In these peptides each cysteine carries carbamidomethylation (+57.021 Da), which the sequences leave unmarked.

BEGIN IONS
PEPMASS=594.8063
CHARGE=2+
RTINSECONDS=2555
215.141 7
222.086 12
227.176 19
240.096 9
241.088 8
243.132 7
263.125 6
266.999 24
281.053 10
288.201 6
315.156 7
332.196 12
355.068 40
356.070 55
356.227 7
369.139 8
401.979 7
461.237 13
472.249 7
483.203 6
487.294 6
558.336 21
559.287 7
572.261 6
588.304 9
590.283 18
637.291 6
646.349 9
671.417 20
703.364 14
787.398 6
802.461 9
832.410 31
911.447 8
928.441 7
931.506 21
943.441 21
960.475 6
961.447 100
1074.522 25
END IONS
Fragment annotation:
240.096 → b2-H2O
369.139 → b3-H2O
487.294 → y4
558.336 → y5
671.417 → y6
802.461 → y7
931.506 → y8
943.441 → b8
Possible identities:
  EQEMIALQAR	0.99
Modified residues: none; Theoretical neutral mass: 1187.5969 Da; Precursor mass error: +1.0 ppm; Matched intensity: 19%; Backbone bonds with an ion: 6 of 9; Residues whose order the peaks leave open: E1-Q2, L7-Q8, A9-R10

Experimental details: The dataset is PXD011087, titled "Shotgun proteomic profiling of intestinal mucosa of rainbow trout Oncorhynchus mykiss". Sample source (organism): Oncorhynchus mykiss. Sample conditions: material: posterior intestinal mucosa; treatment: mock exposure (sterile tryptic soya broth); time: 3 days post exposure; extract: FASP tryptic digest. Digest: trypsin. MS used: TripleTOF 5600.